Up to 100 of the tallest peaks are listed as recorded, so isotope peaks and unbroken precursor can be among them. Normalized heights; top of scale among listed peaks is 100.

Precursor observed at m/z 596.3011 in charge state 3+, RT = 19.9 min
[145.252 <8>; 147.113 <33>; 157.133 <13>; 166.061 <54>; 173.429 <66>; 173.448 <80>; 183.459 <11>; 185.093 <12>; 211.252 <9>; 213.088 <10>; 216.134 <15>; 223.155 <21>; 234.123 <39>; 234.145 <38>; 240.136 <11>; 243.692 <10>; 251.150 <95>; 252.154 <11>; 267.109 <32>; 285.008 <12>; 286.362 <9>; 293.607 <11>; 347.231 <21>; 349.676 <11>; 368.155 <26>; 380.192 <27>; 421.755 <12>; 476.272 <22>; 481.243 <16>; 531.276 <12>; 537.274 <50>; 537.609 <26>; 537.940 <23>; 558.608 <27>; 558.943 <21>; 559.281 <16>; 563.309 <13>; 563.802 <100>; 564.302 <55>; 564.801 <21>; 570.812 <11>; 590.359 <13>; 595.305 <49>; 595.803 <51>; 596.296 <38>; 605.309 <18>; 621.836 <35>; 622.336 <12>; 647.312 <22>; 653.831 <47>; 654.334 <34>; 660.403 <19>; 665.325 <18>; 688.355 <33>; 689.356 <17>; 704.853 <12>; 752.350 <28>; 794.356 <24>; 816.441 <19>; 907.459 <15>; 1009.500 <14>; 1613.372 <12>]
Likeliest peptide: IHETPSLEKM[Oxidation]EELSK
Est. probability: 99%
Other contenders: none
Elemental formula: C76H127N19O28S
Calculated monoisotopic mass: 1785.8819 Da
Matched intensity: 42%
Cleavages seen: 12 of 14
Source protein: Ribonuclease R (rnr, Q185A2)
Protein positions: 473-487
Protein's organism: Clostridioides difficile
Order taken from the database: P5-S6, L7-E8
Peak labels: 147.113: y1, 234.145: y2, 347.231: y3, 476.272: y4, 605.309: y5, 752.350: y6, 653.831: y11^2, 558.608: y14^3, 251.150: b2, 380.192: b3, 481.243: b4, 665.325: b6, 907.459: b8, 216.134: y2-H2O, 688.355: y6-CH4SO, 816.441: y7-CH4SO, 621.836: y11-CH4SO^2, 647.312: b6-H2O, 223.155: a2, 368.155: internal-HET, 252.154: b2 13C, 558.943: y14^3 13C, 559.281: y14^3 13C2, 622.336: y11-CH4SO^2 13C, 654.334: y11^2 13C, 689.356: y6-CH4SO 13C

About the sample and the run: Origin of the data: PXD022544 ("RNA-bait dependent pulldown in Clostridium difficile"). The sample comes from Clostridioides difficile 630. Conditions of this sample: strain: 630; material: cell lysate; extract: RNA-bait pull-down eluate (streptavidin beads). The protein sample was treated with trypsin for digestion. Which instrument and fragmentation? Orbitrap Fusion and HCD.